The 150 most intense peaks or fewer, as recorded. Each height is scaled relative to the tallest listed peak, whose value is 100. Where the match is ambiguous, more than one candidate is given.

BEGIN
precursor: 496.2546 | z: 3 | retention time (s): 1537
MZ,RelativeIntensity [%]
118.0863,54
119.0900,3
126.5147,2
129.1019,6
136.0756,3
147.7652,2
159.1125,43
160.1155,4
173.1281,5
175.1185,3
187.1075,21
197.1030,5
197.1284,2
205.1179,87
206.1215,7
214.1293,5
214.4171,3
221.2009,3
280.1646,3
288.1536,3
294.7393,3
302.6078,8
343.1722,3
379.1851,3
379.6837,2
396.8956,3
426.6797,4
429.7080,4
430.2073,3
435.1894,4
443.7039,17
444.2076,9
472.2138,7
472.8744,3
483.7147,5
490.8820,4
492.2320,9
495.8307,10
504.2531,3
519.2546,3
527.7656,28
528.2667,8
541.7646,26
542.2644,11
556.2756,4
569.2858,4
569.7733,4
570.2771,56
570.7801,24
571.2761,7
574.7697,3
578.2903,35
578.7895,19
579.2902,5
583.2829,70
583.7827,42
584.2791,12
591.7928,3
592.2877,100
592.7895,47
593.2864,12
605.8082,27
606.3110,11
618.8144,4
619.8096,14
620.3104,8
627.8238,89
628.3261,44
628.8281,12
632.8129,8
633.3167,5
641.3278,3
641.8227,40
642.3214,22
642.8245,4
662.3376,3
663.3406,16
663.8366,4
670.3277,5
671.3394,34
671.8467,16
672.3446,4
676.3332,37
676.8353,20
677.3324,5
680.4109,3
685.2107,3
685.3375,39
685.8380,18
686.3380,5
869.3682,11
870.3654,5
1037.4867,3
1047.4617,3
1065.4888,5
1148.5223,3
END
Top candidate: GREEEREPVTVSV (99%)
Formula: C61H103N19O24 | Bonds covered: 10 of 12 | Protein match: Sphingolipid long chain base-responsive protein PIL1 (ASPBRDRAFT_673367, A0A1L9UMG1) | Position in protein: 337-349 | Order taken from the database: G1-R2, E5-R6
Fragment annotation: {"118.0863": "y1", "205.1179": "y2", "214.1293": "b2", "343.1722": "b3", "472.2138": "b4", "379.1851": "b6++", "443.7039": "b7++", "492.2320": "b8++", "541.7646": "b9++", "592.2877": "b10++", "641.8227": "b11++", "685.3375": "b12++", "187.1075": "y2-H2O", "197.1030": "b2-NH3", "869.3682": "b7-NH3", "435.1894": "b7-NH3++", "483.7147": "b8-NH3++", "1065.4888": "b9-NH3", "583.2829": "b10-H2O++", "632.8129": "b11-H2O++", "676.3332": "b12-H2O++", "197.1284": "internal PV", "288.1536": "internal TVS", "119.0900": "y1 13C", "206.1215": "y2 13C", "379.6837": "b6++ 13C", "444.2076": "b7++ 13C", "542.2644": "b9++ 13C", "583.7827": "b10-H2O++ 13C", "584.2791": "b10-H2O++ 13C2", "592.7895": "b10++ 13C", "593.2864": "b10++ 13C2", "633.3167": "b11-H2O++ 13C", "642.3214": "b11++ 13C", "642.8245": "b11++ 13C2", "676.8353": "b12-H2O++ 13C", "677.3324": "b12-H2O++ 13C2", "685.8380": "b12++ 13C", "686.3380": "b12++ 13C2", "870.3654": "b7-NH3 13C"}

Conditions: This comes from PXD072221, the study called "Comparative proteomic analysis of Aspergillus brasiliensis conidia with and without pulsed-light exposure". Origin (species): Aspergillus brasiliensis CBS 101740. Conditions of this sample: strain: CBS 101740; material: conidia; treatment: untreated control; dose: 0 J/cm2. The protease here was trypsin. Instrument of acquisition: Q Exactive HF.